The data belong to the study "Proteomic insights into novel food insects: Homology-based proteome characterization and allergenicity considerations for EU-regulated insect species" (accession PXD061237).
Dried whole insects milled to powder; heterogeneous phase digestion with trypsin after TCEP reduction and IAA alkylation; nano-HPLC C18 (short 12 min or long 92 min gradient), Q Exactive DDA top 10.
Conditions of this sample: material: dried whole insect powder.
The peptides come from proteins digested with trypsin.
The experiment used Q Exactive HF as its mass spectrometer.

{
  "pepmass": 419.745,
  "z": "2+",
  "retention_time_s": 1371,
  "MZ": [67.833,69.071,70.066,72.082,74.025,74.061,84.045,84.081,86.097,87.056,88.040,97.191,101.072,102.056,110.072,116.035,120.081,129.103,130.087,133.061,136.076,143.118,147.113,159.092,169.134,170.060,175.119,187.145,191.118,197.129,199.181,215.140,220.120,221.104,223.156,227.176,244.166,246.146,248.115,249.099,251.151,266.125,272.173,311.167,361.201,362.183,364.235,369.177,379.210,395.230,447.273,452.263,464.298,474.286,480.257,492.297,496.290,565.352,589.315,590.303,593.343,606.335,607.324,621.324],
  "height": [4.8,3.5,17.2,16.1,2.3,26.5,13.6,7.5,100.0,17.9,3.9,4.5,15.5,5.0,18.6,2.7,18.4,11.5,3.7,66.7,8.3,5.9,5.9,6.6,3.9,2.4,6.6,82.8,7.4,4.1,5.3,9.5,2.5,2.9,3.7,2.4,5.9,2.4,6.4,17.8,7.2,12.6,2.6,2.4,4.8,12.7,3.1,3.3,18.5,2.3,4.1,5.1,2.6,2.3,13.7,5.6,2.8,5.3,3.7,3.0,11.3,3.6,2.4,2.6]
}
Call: TLQHLIN (fairly confident, 95%)
Mods: none
Chemical formula: C37H63N11O11
Explained intensity: 67%
Backbone bonds with an ion: 5 of 6
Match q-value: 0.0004
Observed mass: 837.475 Da
Fragment assignments: 133.06 y1 | 246.15 y2 | 496.29 y4 | 215.14 b2 | 480.26 b4 | 593.34 b5 | 116.04 y1-NH3 | 607.32 y5-NH3 | 197.13 b2-H2O | 74.06 a1 | 187.15 a2 | 452.26 a4 | 565.35 a5 | 199.18 internal LI-CO | 223.16 internal HL-CO | 227.18 internal LI | 251.15 internal HL | 266.13 internal QH | 364.24 internal HLI | 379.21 internal LQH | 492.30 internal LQHL | 84.05 Q-NH3 immonium | 86.10 L/I immonium | 87.06 N immonium | 101.07 Q immonium | 110.07 H immonium